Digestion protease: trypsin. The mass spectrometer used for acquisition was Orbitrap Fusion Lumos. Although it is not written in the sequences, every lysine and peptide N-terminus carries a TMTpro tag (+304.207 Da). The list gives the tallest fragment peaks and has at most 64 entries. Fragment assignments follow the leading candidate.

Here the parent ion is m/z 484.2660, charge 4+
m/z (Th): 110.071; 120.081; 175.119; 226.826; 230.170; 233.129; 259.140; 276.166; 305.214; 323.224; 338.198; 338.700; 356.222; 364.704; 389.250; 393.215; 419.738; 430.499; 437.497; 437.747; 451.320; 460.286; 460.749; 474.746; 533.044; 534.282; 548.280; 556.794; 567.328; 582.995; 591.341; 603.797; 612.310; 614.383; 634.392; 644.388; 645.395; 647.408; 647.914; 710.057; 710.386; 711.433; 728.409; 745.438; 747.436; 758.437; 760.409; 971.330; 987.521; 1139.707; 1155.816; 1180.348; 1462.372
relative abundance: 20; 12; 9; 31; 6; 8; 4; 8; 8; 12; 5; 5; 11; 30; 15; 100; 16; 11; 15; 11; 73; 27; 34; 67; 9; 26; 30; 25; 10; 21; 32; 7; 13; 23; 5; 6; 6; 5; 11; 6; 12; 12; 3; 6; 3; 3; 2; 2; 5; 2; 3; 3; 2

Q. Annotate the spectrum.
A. H immonium at 110.071 | F immonium at 120.081 | whole tag at 305.214 | y3 2+ at 356.222 | b5 2+ at 364.704 | b6 2+ at 393.215 | y1 at 451.320 | b7 2+ at 474.746 | b8 2+ at 548.280 | b4 at 591.341 | b9-NH3 2+ at 603.797 | b9 2+ at 612.310 | y2 at 614.383 | b5-H2O at 710.386 | y3 at 711.433

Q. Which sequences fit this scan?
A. GSAAHGYFQPYK, 0.99

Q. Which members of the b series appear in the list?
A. b4, b5, b6, b7, b8 and b9.

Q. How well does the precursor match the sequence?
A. m/z (calc) = 484.2659; error = +0.3 ppm.

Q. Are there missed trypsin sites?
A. There are none.